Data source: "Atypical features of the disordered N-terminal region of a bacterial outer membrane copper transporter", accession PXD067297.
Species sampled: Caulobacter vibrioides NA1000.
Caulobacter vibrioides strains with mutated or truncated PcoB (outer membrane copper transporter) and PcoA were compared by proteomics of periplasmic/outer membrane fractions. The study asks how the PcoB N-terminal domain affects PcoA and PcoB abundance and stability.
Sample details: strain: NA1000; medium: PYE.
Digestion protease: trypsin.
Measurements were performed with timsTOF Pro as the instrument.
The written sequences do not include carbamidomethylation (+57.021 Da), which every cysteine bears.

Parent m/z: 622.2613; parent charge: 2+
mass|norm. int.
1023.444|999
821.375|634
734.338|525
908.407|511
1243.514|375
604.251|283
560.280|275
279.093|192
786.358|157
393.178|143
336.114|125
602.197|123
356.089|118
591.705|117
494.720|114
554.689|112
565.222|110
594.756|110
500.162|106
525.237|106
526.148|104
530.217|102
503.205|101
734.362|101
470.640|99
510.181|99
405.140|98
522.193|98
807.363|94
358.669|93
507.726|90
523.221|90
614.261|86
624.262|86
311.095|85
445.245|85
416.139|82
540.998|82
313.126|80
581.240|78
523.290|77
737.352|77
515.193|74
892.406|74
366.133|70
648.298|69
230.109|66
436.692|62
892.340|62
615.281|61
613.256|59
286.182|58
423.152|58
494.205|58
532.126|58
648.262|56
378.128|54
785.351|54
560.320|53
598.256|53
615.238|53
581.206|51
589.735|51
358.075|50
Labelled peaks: y4 445.25; y5 +D 560.28; y7 +SS 734.34; y8 +S 821.38; y9 +S 908.41; y10 +D 1023.44; b3 +GYD 336.11; b4 +S 423.15; b5 +S 510.18; y7-H2O 2+ 358.67; b4-H2O 405.14; p-H2O 2+ 613.26; p 1243.51; int(YDS) 366.13
ID: GYDSSSSDGNVR (99%)
Modified residues: none | Molecular formula: C48H74N16O23 | Calculated monoisotopic mass: 1242.5113 Da | Intensity explained: 47% | Protein: Glycosyltransferase family 1 protein (CCNA_03922, A0A0H3J1H3) | Species: Caulobacter vibrioides | Neutral mass: 1242.508 Da | Specificity: one end was not made by the enzyme